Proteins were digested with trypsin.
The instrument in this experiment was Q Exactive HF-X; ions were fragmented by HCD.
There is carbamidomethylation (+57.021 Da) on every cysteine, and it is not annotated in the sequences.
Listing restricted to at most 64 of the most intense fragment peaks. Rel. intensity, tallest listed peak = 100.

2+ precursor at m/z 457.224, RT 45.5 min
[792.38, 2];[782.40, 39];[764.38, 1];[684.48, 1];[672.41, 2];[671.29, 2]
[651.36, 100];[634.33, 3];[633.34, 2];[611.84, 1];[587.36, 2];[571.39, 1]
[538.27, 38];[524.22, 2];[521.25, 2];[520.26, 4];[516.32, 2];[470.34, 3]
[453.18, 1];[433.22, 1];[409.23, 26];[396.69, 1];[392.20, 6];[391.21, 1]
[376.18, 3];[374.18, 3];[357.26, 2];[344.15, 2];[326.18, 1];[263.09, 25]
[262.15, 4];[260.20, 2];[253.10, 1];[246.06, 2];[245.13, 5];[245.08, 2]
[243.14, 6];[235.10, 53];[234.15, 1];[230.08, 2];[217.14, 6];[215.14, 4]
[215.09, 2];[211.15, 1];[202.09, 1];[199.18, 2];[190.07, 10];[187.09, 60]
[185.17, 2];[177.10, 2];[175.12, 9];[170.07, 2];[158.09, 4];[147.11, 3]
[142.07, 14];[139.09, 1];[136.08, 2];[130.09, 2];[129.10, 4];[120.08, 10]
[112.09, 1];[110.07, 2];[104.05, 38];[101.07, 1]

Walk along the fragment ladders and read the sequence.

Neutral precursor mass: 912.433 Da, from m/z 457.224 at charge 2+.

y ions: C-terminus first, starting mass water plus a proton (19.018):
y1 175.12: +156.10 = R
y2 262.15: +87.03 = S
y3 409.23: +147.08 = F
y4 538.27: +129.04 = E
y5 651.36: +113.09 = L/I
y6 782.40: +131.04 = M
How far from the last y ion to MH+? 131.04 = M

b series, N-terminal residue first, counted from a proton (1.007):
b2 263.09: +262.08 = a gap consistent with D + F, or M + M
b3 376.18: +113.09 = L/I

Spectrum assigned to MMLEFSR (calc. 912.420 Da). The steps do not tell L from I, so the letters chosen there are not shown by the ladders.

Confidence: 99%
Fragment ions: {"imm. M": 104.05, "imm. R-17": 112.09, "imm. F": 120.08, "y1-17": 158.09, "y1": 175.12, "internal LE-28": 215.14, "a2": 235.10, "internal LE": 243.14, "b2-18": 245.08, "y2-17": 245.13, "y2": 262.15, "b2": 263.09, "y5^2": 326.18, "internal MLE": 374.18, "b3": 376.18, "y3-18": 391.21, "y3-17": 392.20, "y3": 409.23, "y4-18": 520.26, "internal MLEF": 521.25, "y4": 538.27, "y5-18": 633.34, "y5-17": 634.33, "y5": 651.36, "y6-18": 764.38, "y6": 782.40}